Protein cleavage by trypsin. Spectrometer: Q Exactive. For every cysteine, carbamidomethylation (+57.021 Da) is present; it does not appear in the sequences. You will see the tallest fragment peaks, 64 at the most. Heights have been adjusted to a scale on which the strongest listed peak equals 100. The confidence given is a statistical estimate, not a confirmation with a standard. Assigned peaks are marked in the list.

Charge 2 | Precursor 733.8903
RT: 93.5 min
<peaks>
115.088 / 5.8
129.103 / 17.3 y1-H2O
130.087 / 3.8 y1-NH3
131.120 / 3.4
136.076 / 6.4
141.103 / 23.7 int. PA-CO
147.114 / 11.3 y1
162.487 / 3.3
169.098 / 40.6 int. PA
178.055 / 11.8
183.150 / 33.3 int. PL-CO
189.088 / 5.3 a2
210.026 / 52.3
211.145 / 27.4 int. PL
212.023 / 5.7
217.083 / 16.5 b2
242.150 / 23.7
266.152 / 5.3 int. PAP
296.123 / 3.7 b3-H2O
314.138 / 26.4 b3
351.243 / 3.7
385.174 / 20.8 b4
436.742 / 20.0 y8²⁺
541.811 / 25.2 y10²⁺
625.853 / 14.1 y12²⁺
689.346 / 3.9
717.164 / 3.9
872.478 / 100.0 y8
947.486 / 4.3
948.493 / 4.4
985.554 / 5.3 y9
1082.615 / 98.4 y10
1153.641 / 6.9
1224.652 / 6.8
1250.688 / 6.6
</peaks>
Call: TDPAPLPSELEGLK
Estimated confidence: very likely
Could also be: none close
Elemental formula: C65H107N15O23 | Calculated monoisotopic mass: 1465.7664 Da | Mass error: -0.3 ppm | Share of listed intensity explained: 77% | Cleavages seen: 6 of 13 | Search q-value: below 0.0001 | Observed mass: 1465.766 Da | Order taken from the database: T1-D2, P7-L13